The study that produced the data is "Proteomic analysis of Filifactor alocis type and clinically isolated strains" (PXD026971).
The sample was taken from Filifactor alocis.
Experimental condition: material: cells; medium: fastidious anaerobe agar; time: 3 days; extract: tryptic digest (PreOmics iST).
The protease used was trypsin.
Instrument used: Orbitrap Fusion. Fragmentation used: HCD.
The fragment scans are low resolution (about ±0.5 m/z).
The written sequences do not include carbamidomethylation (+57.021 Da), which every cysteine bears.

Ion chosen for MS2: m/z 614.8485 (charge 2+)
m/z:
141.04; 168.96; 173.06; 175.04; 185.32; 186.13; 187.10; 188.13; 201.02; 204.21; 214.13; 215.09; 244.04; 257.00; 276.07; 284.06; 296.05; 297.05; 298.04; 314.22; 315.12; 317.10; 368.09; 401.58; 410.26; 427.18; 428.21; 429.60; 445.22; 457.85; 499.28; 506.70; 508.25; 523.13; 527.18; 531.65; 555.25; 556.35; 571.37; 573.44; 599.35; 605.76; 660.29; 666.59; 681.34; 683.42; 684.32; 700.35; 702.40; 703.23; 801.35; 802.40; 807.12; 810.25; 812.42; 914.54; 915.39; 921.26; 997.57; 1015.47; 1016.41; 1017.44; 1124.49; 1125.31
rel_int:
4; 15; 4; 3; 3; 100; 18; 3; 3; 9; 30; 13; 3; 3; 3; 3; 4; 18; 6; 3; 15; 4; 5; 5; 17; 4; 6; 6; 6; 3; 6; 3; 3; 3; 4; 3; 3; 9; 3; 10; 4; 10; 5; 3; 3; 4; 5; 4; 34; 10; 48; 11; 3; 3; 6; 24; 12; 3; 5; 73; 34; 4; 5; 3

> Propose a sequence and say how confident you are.
NVTLVEQQLGK
Chance of being right: 99%

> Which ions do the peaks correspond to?
186.13 (a2+), 204.21 (y2+), 214.13 (b2+), 297.05 (b3-H2O+), 315.12 (b3+), 317.10 (y3+), 410.26 (b4-H2O+), 427.18 (y4-H2O+), 445.22 (y4+), 457.85 (y8++), 527.18 (b5+), 556.35 (y5-NH3+), 573.44 (y5+), 605.76 (precursor-H2O++), 684.32 (y6-H2O+), 702.40 (y6+), 703.23 (y6+ iso1), 801.35 (y7+), 802.40 (y7+ iso1), 914.54 (y8+), 915.39 (y8+ iso1), 1015.47 (y9+), 1016.41 (y9+ iso1)

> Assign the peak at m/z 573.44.
You are looking at y5+ at m/z 573.44, which corresponds to the last 5 residues (QQLGK), charge 1+.

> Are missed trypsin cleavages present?
Zero.